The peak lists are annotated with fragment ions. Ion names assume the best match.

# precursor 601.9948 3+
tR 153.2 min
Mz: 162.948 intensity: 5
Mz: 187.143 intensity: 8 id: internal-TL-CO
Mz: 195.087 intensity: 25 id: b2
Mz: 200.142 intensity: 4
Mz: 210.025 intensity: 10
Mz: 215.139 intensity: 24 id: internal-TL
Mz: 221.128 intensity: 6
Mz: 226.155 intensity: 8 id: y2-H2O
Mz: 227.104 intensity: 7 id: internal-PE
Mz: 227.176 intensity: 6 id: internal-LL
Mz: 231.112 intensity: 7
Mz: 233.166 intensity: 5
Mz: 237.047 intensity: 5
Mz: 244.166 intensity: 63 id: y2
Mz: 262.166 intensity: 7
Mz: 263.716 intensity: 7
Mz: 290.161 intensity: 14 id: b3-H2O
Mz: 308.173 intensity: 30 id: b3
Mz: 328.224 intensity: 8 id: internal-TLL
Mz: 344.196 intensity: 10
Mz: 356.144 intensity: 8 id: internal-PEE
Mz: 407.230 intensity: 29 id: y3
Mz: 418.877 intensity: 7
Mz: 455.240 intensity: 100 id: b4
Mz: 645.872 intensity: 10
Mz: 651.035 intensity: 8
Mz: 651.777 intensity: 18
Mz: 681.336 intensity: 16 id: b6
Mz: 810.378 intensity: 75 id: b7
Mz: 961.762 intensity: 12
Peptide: HGIFPEELFTLLYPK
Match confidence: 0.99
Runners-up: none
Molecular formula: C89H130N18O22
Theoretical neutral mass: 1802.9607 Da
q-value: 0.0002
Neutral mass: 1802.963 Da

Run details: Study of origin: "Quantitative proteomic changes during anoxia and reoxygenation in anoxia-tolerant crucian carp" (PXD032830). Experimental condition: organism: Carassius carassius. Digest: trypsin. The instrument used was Q Exactive.